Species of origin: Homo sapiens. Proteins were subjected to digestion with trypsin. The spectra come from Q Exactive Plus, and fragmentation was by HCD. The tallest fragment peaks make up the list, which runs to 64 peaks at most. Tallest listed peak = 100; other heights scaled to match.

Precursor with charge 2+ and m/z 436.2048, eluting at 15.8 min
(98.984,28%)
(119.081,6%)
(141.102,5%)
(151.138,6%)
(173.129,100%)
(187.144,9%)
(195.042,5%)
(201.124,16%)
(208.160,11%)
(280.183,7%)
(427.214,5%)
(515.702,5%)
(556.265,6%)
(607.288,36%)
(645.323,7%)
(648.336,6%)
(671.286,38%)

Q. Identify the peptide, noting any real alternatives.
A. SLDEM[Oxidation]EK[Label:2H(4)], high, 99%

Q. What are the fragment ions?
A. 173.129 is a2; 671.286 is y5; 607.288 is y5-CH4SO; 201.124 is b2; 280.183 is y2; 151.138 is y1; 556.265 is y4; 427.214 is y3

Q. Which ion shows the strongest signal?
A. That peak, m/z 173.129, is a2: the first 2 residues (SL), charge 1+, minus CO.